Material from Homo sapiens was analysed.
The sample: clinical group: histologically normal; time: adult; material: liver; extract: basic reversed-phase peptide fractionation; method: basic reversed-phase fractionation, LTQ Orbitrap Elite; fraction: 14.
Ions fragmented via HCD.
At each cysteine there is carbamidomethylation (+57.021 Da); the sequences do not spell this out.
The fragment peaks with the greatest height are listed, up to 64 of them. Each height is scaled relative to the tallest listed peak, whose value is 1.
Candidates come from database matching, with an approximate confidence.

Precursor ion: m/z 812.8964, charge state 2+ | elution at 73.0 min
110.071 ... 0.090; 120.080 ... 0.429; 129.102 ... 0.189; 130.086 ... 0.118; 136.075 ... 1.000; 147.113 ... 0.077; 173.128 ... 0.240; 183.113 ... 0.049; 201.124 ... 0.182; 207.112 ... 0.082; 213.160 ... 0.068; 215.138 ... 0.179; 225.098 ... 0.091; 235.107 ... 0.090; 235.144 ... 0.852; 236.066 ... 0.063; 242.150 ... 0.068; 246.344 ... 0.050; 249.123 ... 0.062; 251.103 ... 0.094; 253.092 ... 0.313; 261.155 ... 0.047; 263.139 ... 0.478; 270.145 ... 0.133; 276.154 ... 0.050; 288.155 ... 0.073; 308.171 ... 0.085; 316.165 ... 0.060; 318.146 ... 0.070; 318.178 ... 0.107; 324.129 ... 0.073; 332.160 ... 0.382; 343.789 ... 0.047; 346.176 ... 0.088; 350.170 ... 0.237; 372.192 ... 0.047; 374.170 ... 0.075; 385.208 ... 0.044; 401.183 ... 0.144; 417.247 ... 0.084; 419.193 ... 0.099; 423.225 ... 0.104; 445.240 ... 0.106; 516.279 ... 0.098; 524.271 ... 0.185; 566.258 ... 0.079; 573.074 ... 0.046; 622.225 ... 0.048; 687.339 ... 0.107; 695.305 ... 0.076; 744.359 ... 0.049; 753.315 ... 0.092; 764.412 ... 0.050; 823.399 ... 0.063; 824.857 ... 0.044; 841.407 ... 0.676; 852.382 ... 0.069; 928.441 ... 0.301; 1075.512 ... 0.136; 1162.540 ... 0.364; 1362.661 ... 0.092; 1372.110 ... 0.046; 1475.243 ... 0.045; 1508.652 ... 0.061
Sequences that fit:
1. VYSLSFSPGYTFEK: confident
Modifications: none; Formula: C78H109N15O23; Theoretical neutral mass: 1623.7821 Da; Precursor mass error: -2.4 ppm; Matched intensity: 75%; Bonds covered: 12 of 13; Protein: UDP-glucuronosyltransferase 2B7 (UGT2B7, P16662); Residues: 169-182; Species: Homo sapiens; Residues the ladder does not order: V1-Y2
Assignments:
mz,ion
120.080,immonium F
129.102,y_1-H2O
130.086,y_1-NH3
136.075,immonium Y
147.113,y_1
173.128,internal-SL-CO
183.113,internal-SL-H2O
201.124,internal-SL
207.112,internal-SF-CO
235.107,internal-SF
235.144,a_2
249.123,internal-TF
251.103,internal-YS
263.139,b_2
270.145,internal-SLS-H2O
276.154,y_2
288.155,internal-SLS
318.146,internal-PGY
332.160,b_3-H2O
350.170,b_3
419.193,internal-SFSP
423.225,y_3
445.240,b_4-H2O
524.271,y_4
566.258,internal-PGYTF
687.339,y_5
695.305,internal-PGYTFE
744.359,y_6
823.399,y_7-H2O
841.407,y_7
928.441,y_8
1075.512,y_9
1162.540,y_10
1362.661,y_12